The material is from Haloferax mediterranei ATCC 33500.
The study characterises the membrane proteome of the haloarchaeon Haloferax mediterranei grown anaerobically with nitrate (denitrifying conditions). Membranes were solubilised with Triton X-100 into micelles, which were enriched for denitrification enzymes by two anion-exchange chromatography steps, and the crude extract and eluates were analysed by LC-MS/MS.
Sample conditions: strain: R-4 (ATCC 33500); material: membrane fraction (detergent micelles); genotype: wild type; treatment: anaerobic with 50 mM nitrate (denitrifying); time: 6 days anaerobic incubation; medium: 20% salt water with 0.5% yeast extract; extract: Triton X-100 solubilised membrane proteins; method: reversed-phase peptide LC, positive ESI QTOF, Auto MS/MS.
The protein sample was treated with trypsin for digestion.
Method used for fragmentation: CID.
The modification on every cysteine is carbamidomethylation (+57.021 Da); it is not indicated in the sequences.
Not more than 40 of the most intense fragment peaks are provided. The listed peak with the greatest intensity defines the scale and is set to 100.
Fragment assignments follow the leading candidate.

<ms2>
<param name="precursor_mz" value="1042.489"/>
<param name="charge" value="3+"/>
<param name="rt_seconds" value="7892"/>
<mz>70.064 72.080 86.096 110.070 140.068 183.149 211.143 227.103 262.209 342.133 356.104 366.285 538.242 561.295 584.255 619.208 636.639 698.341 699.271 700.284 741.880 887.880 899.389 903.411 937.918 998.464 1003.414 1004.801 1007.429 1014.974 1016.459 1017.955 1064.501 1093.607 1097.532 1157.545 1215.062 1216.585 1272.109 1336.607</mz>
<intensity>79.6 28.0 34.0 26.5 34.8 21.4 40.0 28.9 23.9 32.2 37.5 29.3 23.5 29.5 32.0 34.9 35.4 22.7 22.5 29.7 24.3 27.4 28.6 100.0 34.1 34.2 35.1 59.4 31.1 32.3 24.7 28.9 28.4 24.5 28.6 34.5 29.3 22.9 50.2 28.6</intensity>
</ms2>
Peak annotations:
903.411 → y7
1014.974 → y17(2+)
1064.501 → y18(2+)
1157.545 → y20(2+)
1215.062 → y21(2+)
211.143 → b2
584.255 → b5
899.389 → b8
998.464 → b9
1097.532 → b10
183.149 → a2
227.103 → PE internal
70.064 → imm. P
72.080 → imm. V
86.096 → imm. L/I
110.070 → imm. H
Best hit: LPEDEIDSVVGVVENFEDHVPEWMANR
Probability: 90%
Elemental formula: C137H205N35O47S
Intensity explained: 45%
Backbone bonds with an ion: 8 of 26
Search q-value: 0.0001
Protein's organism: Haloferax mediterranei
Observed mass: 3124.445 Da
Order not shown by the fragments: L1-P2, E3-E5, G11-V20, P21-R27